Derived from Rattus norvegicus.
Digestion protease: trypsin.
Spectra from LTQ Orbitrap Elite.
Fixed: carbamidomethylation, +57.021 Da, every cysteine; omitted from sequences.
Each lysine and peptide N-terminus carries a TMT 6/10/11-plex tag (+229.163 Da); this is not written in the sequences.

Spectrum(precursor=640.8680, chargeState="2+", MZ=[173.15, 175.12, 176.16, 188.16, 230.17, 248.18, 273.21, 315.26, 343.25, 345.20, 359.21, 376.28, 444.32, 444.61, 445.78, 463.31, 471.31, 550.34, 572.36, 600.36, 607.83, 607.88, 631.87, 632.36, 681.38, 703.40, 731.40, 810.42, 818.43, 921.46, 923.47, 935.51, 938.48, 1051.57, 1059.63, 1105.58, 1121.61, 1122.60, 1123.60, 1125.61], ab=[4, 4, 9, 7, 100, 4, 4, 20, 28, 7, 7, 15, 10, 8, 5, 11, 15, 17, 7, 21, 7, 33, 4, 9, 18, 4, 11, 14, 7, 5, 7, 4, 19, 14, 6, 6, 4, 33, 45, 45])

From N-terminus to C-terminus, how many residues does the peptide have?
Residues: 7.

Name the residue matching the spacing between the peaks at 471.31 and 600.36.
Spacing 129.05 -> glutamate (E), residue mass 129.04.

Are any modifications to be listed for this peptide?
No, none.

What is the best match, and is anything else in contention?
LQEMSSK (confident)

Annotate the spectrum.
230.17 -> tag ion, 343.25 -> b(1), 600.36 -> b(3), 315.26 -> a(1), 938.48 -> y(6), 681.38 -> y(4), 550.34 -> y(3), 376.28 -> y(1), 471.31 -> b(2), 810.42 -> y(5), 731.40 -> b(4), 463.31 -> y(2), 632.36 -> precursor-NH3^2+, 572.36 -> a(3), 818.43 -> b(5), 921.46 -> y(6)-NH3, 631.87 -> precursor-H2O^2+, 703.40 -> a(4)

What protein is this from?
Fatty acid synthase (Fasn, P12785), residues 2182 to 2188.